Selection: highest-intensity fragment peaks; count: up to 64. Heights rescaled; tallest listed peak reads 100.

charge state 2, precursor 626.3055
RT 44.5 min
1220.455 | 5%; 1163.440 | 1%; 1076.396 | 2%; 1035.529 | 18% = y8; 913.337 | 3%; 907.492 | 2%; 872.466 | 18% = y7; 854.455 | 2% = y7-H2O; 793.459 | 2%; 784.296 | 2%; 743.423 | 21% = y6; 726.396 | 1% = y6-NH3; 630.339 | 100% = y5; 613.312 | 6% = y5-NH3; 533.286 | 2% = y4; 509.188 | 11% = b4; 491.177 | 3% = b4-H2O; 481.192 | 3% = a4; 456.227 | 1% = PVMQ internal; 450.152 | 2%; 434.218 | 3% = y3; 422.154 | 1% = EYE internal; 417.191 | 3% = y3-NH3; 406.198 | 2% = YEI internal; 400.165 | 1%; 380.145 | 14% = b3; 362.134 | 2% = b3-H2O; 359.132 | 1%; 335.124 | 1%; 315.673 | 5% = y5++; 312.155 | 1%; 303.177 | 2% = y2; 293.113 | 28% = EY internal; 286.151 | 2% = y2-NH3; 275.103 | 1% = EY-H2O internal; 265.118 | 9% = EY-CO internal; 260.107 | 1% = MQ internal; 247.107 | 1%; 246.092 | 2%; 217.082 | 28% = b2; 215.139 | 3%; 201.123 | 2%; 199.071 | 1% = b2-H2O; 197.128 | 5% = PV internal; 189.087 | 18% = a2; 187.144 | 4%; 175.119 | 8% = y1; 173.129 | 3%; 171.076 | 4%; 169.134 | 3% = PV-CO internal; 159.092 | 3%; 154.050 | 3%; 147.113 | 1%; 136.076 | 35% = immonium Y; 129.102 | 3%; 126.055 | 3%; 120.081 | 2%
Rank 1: SEYEIPVMQR
Confidence in the match: firm
Elemental formula: C54H86N14O18S
Monoisotopic mass: 1250.5965 Da
Intensity explained: 86%
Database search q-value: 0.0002
Observed mass: 1250.596 Da

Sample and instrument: The sample: organism: Metallosphaera javensis; material: whole cells; treatment: none (host monoculture). Digestion: trypsin. Spectra from Orbitrap Exploris 480, fragmentation method HCD.